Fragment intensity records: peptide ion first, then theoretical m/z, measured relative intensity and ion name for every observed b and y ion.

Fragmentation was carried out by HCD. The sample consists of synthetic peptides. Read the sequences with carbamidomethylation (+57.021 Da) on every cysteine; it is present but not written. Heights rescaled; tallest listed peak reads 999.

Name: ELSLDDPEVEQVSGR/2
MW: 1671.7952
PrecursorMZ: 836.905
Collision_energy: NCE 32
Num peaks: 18
175.119 30 y1
232.140 60 y2
243.134 150 b2
319.172 200 y3
330.166 120 b3
418.241 100 y4
500.757 150 y9++
546.299 140 y5
558.277 30 b5
673.304 20 b6
675.342 250 y6
774.410 150 y7
903.453 60 y8
1000.506 999 y9
1115.533 220 y10
1230.560 260 y11
1343.644 70 y12
1430.676 110 y13

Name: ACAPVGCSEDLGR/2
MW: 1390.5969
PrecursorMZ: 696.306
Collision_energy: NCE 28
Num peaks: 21
175.119 10 y1
232.075 350 b2
232.140 50 y2
303.112 260 b3
345.224 90 y3
400.165 20 b4
460.251 30 y4
496.727 10 y9++
499.233 50 b5
545.253 999 y10++
556.255 20 b6
580.772 490 y11++
589.294 20 y5
660.787 20 y12++
676.326 80 y6
716.285 20 b7
836.357 80 y7
893.378 420 y8
992.447 90 y9
1089.499 789 y10
1160.536 230 y11

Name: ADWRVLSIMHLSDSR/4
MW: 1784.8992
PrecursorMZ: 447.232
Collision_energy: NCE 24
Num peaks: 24
175.119 70 y1
187.071 120 b2
262.151 220 y2
265.130 30 b4++
314.664 20 b5++
357.680 50 y6++
371.206 40 b6++
377.178 20 y3
423.200 90 y7++
441.573 50 b11+++
464.210 70 y4
471.926 60 y12+++
479.742 50 y8++
523.258 430 y9++
529.252 40 b4
533.952 999 y13+++
572.295 679 y14+++
577.294 120 y5
579.800 80 y10++
628.320 90 b5
629.335 20 y11++
707.385 20 y12++
714.353 20 y6
845.393 20 y7

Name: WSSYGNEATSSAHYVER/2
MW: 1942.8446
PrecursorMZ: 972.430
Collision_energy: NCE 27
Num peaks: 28
175.119 261 y1
274.119 174 b2
304.162 261 y2
361.151 87 b3
403.230 391 y3
566.293 608 y4
581.235 43 b5
682.315 87 y12++
703.352 478 y5
710.826 304 y13++
774.389 217 y6
792.358 434 y14++
824.321 130 b7
835.874 956 y15++
861.421 434 y7
879.390 391 y16++
895.358 87 b8
948.453 695 y8
1049.501 956 y9
1120.538 999 y10
1249.581 391 y11
1363.624 261 y12
1378.566 174 b13
1420.645 652 y13
1541.629 130 b14
1583.708 130 y14
1640.698 43 b15
1670.740 130 y15

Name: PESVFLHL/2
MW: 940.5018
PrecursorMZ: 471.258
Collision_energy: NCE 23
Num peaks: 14
132.102 30 y1
227.103 519 b2
269.161 290 y2
314.135 90 b3
382.245 80 y3
405.711 659 b7++
413.203 50 b4
529.313 150 y4
560.271 50 b5
628.382 90 y5
673.356 210 b6
715.414 999 y6
810.414 30 b7
844.456 430 y7

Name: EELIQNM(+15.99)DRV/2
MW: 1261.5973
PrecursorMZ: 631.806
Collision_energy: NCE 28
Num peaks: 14
259.092 430 b2
274.187 60 y2
372.177 350 b3
389.214 60 y3
389.679 90 y6++
446.221 80 y7++
485.261 50 b4
502.763 80 y8++
536.250 70 y4
613.319 30 b5
650.293 440 y5
778.351 999 y6
891.435 410 y7
1004.519 200 y8

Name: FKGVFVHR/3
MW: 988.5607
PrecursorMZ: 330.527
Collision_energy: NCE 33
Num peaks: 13
156.593 80 y2++
175.119 999 y1
206.127 20 y3++
276.171 70 b2
279.661 90 y4++
312.178 639 y2
329.195 10 y5++
333.192 30 b3
411.246 450 y3
432.261 70 b4
558.315 749 y4
657.383 80 y5
714.405 400 y6

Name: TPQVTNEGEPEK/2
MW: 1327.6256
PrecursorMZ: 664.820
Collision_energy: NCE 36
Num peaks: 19
147.113 170 y1
199.108 210 b2
276.155 100 y2
327.166 140 b3
373.208 999 y3
426.235 110 b4
502.251 30 y4
527.282 30 b5
559.272 210 y5
614.296 190 y11++
641.325 10 b6
688.315 100 y6
802.358 140 y7
827.389 20 b8
903.405 509 y8
956.432 30 b9
1002.474 350 y9
1130.532 160 y10
1227.585 10 y11

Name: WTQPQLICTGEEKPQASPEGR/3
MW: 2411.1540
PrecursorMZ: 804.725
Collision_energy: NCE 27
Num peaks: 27
232.140 40 y2
288.134 60 b2
416.193 50 b3
421.212 50 y8++
458.236 50 y4
485.259 20 y9++
545.268 40 y5
549.781 20 y10++
616.305 30 y6
642.813 40 y12++
693.336 60 y13++
754.388 20 b6
773.352 280 y14++
829.894 190 y15++
841.416 240 y8
867.472 10 b7
886.436 120 y16++
950.465 50 y17++
969.511 30 y9
998.991 999 y18++
1063.021 50 y19++
1098.554 20 y10
1113.545 50 y20++
1284.618 20 y12
1385.666 30 y13
1545.696 30 y14
1658.780 20 y15

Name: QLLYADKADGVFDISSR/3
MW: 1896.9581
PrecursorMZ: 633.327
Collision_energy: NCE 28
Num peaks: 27
175.119 95 y1
242.150 338 b2
262.151 40 y2
349.183 310 y3
355.234 189 b3
362.685 135 y6++
462.267 594 y4
518.297 40 b4
577.294 675 y5
597.809 203 y11++
655.323 189 y12++
690.841 459 y13++
704.361 13 b6
718.856 27 b13++
724.362 999 y6
772.373 891 y14++
818.914 27 b15++
823.431 81 y7
828.915 783 y15++
880.452 310 y8
885.457 95 y16++
995.479 270 y9
1066.516 283 y10
1075.542 27 b10
1174.610 27 b11
1194.611 40 y11
1309.638 40 y12

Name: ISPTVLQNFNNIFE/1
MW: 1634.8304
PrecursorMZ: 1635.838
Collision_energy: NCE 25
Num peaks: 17
298.176 40 b3
399.224 20 b4
498.292 160 b5
611.376 160 b6
739.435 270 b7
853.478 250 b8
897.410 210 y7
1000.546 370 b9
1025.469 240 y8
1114.589 190 b10
1138.553 210 y9
1228.632 400 b11
1237.621 40 y10
1341.716 999 b12
1435.722 420 y12
1488.785 160 b13
1522.754 20 y13

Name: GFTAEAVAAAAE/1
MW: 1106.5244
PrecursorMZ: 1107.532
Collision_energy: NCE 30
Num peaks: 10
219.098 60 y2
306.145 250 b3
377.182 280 b4
506.225 290 b5
531.277 100 y6
577.262 999 b6
676.330 599 b7
747.367 649 b8
818.404 539 b9
889.441 240 b10

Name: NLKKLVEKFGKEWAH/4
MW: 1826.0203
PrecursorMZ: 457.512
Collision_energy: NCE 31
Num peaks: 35
156.077 999 y1
227.114 190 y2
228.134 80 b2
299.208 20 b5++
335.669 30 y5++
356.229 20 b3
364.180 50 y6++
377.858 10 y9+++
410.880 50 y10+++
413.193 150 y3
437.714 170 y7++
448.575 50 y11+++
472.285 40 b12+++
477.311 30 b8++
484.324 40 b4
491.273 90 y12+++
501.761 200 y8++
533.972 509 y13+++
534.312 480 b13+++
542.236 170 y4
557.991 50 b14+++
566.283 210 y9++
571.666 300 y14+++
597.408 40 b5
615.817 240 y10++
643.403 30 b11++
670.331 20 y5
672.359 210 y11++
727.352 130 y6
736.406 180 y12++
800.454 40 y13++
800.964 30 b13++
874.421 120 y7
1002.516 20 y8
1131.558 10 y9